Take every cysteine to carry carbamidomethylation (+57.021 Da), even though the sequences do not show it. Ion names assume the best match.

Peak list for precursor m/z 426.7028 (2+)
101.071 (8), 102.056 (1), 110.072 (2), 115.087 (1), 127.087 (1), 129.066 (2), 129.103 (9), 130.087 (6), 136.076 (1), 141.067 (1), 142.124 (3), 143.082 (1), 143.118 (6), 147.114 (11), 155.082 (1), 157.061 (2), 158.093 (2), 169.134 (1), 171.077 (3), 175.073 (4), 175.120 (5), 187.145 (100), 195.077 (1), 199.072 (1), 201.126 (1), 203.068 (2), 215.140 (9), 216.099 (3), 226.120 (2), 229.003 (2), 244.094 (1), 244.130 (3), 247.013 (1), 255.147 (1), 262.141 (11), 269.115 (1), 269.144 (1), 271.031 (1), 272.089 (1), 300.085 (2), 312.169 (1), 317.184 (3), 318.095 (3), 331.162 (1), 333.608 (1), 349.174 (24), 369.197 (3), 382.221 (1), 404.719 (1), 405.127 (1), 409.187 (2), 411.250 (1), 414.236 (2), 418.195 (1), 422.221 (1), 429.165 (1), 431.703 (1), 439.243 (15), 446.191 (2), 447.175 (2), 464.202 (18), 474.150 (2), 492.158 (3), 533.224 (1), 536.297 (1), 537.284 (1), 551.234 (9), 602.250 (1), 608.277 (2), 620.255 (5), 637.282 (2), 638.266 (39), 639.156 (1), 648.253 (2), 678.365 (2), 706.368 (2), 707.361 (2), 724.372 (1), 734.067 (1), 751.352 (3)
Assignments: y1 147.114; y2 262.141; y3 349.174; y4 464.202; y5 551.234; y6 638.266; y7 751.352; b2 215.140; y1-H2O 129.103; y1-NH3 130.087; y2-H2O 244.130; y3-H2O 331.162; y4-H2O 446.191; y4-NH3 447.175; y5-H2O 533.224; y6-H2O 620.255; a2 187.145; internal SS-H2O 157.061; internal SS 175.073; internal LS 201.126; internal SN[Deamidated] 203.068; internal N[Deamidated]SD-H2O 300.085; internal N[Deamidated]SD 318.095; internal SN[Deamidated]SD 405.127
Interpretation: TLSSN[Deamidated]SDK - confident, 99%
PTMs: deamidation on N5 | Molecular formula: C33H57N9O17 | Mass error: +4.5 ppm | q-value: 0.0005 | Protein match: Laminin subunit alpha-3 (LAMA3, Q16787) | Position in protein: 2218-2225 | Species: Homo sapiens | Measured neutral mass: 851.391 Da

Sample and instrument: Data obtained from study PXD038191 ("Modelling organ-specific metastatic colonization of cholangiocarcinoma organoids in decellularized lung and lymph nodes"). This one is from Homo sapiens. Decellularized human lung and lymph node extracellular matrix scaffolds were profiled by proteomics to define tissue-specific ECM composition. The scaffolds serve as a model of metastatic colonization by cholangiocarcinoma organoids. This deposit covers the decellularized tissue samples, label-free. Sample conditions: material: decellularized lung tissue. The protease here was trypsin. Which instrument and fragmentation? Orbitrap Fusion Lumos and HCD.